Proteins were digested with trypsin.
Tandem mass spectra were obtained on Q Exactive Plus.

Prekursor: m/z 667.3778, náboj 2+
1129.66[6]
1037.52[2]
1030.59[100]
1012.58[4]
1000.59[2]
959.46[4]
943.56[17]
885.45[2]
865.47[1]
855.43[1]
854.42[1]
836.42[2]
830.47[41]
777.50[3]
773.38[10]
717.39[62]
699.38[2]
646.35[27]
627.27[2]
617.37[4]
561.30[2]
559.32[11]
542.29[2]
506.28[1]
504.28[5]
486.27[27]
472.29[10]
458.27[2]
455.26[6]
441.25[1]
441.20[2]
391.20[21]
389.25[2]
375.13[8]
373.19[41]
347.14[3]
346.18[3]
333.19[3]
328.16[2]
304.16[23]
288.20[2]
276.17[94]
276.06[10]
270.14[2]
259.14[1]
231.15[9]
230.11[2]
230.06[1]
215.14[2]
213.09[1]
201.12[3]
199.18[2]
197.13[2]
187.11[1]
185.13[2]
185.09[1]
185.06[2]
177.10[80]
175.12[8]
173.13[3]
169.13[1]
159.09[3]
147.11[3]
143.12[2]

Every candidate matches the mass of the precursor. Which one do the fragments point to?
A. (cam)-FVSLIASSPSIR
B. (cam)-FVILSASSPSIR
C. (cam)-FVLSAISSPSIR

A.

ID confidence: 0.85
Annotation:
173.13  int. SL-28
175.12  y1
177.10  a1
185.09  int. SP
185.13  int. IA
187.11  int. VS
201.12  int. SL
276.17  a2
288.20  y2
304.16  b2
373.19  b3-18
391.20  b3
455.26  y4-17
472.29  y4
486.27  b4-18
504.28  b4
542.29  y5-17
559.32  y5
617.37  b5
646.35  y6
699.38  y7-18
717.39  y7
830.47  y8
943.56  y9
1012.58  y10-18
1030.59  y10
1129.66  y11